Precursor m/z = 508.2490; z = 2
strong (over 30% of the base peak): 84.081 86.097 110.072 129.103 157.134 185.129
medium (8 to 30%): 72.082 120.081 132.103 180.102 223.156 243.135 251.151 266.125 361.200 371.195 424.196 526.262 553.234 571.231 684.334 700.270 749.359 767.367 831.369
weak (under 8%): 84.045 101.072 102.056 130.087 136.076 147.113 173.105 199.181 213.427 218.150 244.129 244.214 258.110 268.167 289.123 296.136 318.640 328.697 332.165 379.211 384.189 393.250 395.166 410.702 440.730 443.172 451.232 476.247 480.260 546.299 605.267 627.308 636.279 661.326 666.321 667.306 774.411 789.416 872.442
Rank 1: ALM[Oxidation]GTHQEL
How sure: 0.99
Modifications: oxidation on M3 | Molecular formula: C42H70N12O15S | Monoisotopic mass: 1014.4804 Da | Mass error: +3.0 ppm | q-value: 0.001 | Source protein: Pleckstrin homology domain-containing family A member 6 (PLEKHA6, Q9Y2H5) | Precursor neutral mass: 1014.483 Da | Residues whose order the peaks leave open: A1-L2, H6-E8
Ion assignments:
m/z 84.045: immonium E-18
m/z 86.097: immonium L/I
m/z 101.072: immonium Q
m/z 102.056: immonium E
m/z 110.072: immonium H
m/z 132.103: y1
m/z 157.134: a2
m/z 185.129: b2
m/z 243.135: y2-18
m/z 258.110: internal QE
m/z 266.125: internal HQ
m/z 268.167: b3-64
m/z 296.136: internal GTH
m/z 332.165: b3
m/z 371.195: y3-18
m/z 395.166: internal HQE
m/z 424.196: internal GTHQ
m/z 443.172: internal M[Oxidation]GTH
m/z 476.247: parent-64^2
m/z 526.262: y4
m/z 627.308: y5
m/z 666.321: y6-18
m/z 667.306: y6-17
m/z 684.334: y6
m/z 767.367: y7-64
m/z 831.369: y7

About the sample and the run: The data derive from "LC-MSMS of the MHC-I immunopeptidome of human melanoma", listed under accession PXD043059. Sample source (organism): Homo sapiens. No enzymatic digestion preceded the measurement of these peptides. What were the spectra measured on? orbitrap.